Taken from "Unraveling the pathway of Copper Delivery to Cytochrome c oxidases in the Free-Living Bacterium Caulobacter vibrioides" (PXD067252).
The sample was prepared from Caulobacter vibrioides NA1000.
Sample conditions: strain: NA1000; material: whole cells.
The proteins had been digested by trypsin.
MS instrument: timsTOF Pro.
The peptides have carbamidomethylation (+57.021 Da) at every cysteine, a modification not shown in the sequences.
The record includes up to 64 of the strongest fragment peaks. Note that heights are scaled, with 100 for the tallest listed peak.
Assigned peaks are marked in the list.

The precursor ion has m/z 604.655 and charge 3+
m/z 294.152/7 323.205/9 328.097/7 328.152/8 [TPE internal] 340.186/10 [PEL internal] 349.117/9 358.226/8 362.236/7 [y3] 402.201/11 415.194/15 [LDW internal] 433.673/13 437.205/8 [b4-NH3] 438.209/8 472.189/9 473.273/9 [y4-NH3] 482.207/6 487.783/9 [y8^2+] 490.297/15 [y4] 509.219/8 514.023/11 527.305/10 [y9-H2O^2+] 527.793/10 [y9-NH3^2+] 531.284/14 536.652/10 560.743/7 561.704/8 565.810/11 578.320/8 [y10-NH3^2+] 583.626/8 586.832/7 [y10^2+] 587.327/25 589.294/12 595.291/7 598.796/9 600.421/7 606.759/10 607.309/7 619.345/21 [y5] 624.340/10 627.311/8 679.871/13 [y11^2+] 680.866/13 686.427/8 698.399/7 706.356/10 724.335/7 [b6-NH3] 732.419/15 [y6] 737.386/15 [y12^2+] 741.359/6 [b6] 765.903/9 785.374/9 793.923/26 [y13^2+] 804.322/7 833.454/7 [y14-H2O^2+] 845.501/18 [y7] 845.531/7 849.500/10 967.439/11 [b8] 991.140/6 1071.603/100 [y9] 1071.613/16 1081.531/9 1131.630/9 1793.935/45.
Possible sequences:
- QPLDWTPELLEQSKK: 0.99
Elemental formula: C82H130N20O26 | Intensity explained: 46% | Bonds covered: 11 of 14 | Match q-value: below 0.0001 | Observed mass: 1810.943 Da | Order not fixed by the main ion series: Q1-P2, S13-K15